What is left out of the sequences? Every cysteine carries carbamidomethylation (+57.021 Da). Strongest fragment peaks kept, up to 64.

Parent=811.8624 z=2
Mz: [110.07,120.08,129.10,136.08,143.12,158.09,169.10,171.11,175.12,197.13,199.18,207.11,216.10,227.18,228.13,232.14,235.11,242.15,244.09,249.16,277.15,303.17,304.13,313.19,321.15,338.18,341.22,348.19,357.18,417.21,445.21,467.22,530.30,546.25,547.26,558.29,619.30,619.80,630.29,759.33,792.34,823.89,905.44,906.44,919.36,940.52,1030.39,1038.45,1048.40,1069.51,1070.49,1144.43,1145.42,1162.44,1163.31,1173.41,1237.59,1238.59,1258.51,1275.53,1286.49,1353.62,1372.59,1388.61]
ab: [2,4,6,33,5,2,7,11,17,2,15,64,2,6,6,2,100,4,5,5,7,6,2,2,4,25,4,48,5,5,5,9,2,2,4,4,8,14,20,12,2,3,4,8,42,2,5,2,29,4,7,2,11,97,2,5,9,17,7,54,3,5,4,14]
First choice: AYLLNECEYEYR
Estimated confidence: very high, 99%
Lower-ranked matches: none found
PTMs: only the fixed ones; Error: +1.2 ppm; Explained intensity: 79%; Neutral mass: 1621.710 Da; Order not shown by the fragments: A1-Y2
Matched peaks: 175.12 y1; 338.18 y2; 467.22 y3; 630.29 y4; 759.33 y5; 919.36 y6; 1048.40 y7; 1162.44 y8; 1275.53 y9; 1388.61 y10; 235.11 b2; 348.19 b3; 158.09 y1-NH3; 321.15 y2-NH3; 1030.39 y7-H2O; 1144.43 y8-H2O; 1145.42 y8-NH3; 1258.51 y9-NH3; 558.29 b5-NH3; 207.11 a2; 199.18 int LL-CO; 216.10 int NE-CO; 227.18 int LL; 228.13 int LN; 244.09 int NE; 249.16 int YL-CO; 277.15 int YL; 341.22 int LLN; 357.18 int LNE; 136.08 immonium Y

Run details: The sample: organism: microbial mat metagenome (Epsilon- and Gammaproteobacteria); material: filamentous microbial biofilm; setting: shallow-water marine gas vent, about 3 m depth; extract: total protein, Laemmli buffer and urea, in-gel trypsin digest; method: label-free nanoLC-MS/MS, C18, Q Exactive HF, data-dependent acquisition. The digestion used trypsin.